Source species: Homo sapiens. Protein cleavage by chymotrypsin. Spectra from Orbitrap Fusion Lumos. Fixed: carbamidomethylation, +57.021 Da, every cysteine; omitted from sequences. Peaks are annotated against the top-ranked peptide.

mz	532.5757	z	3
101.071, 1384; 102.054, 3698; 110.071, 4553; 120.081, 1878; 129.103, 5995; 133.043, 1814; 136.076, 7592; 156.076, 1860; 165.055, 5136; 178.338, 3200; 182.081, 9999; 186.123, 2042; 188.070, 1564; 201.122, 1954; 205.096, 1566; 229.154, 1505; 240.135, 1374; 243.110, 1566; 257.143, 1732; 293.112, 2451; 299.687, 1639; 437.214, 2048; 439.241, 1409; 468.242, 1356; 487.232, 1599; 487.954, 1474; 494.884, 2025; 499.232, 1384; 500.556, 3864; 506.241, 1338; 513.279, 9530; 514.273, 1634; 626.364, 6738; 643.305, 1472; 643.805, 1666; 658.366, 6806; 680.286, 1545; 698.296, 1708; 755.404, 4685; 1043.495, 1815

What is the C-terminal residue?
Tyrosine, i.e. Y.

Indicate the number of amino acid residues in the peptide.
12 residues in total.

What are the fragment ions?
182.08,y1
513.28,b4
257.14,b4++
626.36,b5
755.40,b6
1043.50,b8
643.31,b10++
293.11,y2-H2O
101.07,Imm-Q
102.05,Imm-E
133.04,Imm-C(cam)
136.08,Imm-Y
643.81,b10++ 13C

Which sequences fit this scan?
  VRQEIECQNQEY, almost certain, 99%

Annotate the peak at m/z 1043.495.
What appears at m/z 1043.495 is b8, namely the first 8 residues (VRQEIECQ), charge 1+.

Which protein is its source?
Keratin, type I cytoskeletal 9 (KRT9, P35527), residues 426 to 437.

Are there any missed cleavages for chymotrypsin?
No missed sites.

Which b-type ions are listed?
b4, b5, b6, b8 and b10.